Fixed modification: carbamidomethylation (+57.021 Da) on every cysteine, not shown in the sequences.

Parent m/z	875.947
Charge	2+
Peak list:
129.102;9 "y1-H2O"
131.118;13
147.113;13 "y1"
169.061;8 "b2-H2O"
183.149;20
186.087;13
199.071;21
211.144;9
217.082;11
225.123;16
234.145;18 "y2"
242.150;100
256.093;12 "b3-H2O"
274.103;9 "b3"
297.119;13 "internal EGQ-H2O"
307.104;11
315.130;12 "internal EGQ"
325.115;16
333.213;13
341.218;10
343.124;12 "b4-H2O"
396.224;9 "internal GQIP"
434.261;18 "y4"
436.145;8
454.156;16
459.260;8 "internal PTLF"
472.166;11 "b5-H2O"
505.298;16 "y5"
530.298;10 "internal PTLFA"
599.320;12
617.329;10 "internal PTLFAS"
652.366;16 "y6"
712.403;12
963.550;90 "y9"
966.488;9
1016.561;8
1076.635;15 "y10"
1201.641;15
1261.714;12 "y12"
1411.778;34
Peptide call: EGSSEGQIPTLFASISK
Probability correct: 0.99
Modified residues: none | Formula: C76H123N19O28 | Monoisotopic mass: 1749.8785 Da | Explained intensity: 47% | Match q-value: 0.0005 | Residues the ladder does not order: E1-S3, S4-E5, G6-Q7, P9-L11, S14-I15

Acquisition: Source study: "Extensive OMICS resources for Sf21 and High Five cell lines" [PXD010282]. Species in the dataset: Spodoptera frugiperda and Trichoplusia ni. Conditions of this sample: strain: Sf21; material: cells; extract: tryptic peptides, high pH reversed-phase prefractionated; method: MaxQuant Andromeda peak list, HCD FTMS. Protein cleavage by trypsin. Fragment peaks have been charge-reduced to 1+ wherever their charge could be determined.